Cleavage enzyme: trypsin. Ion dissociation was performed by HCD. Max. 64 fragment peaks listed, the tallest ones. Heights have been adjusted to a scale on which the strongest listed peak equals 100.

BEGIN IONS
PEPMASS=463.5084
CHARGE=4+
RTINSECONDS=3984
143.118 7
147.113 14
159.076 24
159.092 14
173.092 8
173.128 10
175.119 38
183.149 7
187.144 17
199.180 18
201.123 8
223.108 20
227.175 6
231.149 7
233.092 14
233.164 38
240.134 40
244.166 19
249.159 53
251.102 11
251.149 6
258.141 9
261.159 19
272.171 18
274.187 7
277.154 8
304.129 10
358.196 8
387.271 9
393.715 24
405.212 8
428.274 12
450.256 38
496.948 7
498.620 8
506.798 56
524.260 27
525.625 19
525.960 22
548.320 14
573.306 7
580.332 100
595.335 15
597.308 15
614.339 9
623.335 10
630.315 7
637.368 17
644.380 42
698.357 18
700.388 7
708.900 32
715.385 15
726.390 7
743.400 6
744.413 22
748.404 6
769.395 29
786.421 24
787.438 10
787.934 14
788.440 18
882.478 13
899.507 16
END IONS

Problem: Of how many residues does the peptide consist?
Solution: Length: 16 residues.

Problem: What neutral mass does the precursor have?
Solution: Result 1850.004 Da; calc: (m/z − 1.00728) × 4.

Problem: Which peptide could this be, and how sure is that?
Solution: IYSAEKFLIATGERPR - confident

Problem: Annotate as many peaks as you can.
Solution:
* 159.076 = int(SA)
* 173.092 = int(AT)
* 175.119 = y1
* 199.180 = int(LI-CO)
* 223.108 = int(YS-CO)
* 227.175 = int(LI)
* 233.092 = int(YS-H2O)
* 233.164 = int(FL-CO)
* 249.159 = a2
* 251.102 = int(YS)
* 261.159 = int(FL)
* 272.171 = y2
* 277.154 = b2
* 358.196 = y6 2+
* 393.715 = y7 2+
* 405.212 = int(EKF)
* 428.274 = y3
* 450.256 = y8 2+
* 506.798 = y9 2+
* 525.625 = y14 3+
* 525.960 = y14 3+ M+1
* 580.332 = y10 2+
* 597.308 = y5-NH3
* 614.339 = y5
* 644.380 = y11 2+
* 698.357 = y6-NH3
* 700.388 = y12-NH3 2+
* 708.900 = y12 2+
* 715.385 = y6
* 744.413 = y13 2+
* 769.395 = y7-NH3
* 786.421 = y7
* 787.934 = y14 2+
* 788.440 = y14 2+ M+1
* 882.478 = y8-NH3
* 899.507 = y8

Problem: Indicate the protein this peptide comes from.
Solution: Thioredoxin reductase 1, cytoplasmic (TXNRD1, A0A9L0S254), residues 265 to 280 (other genes whose proteins hold it: 1).

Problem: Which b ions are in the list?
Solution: b2.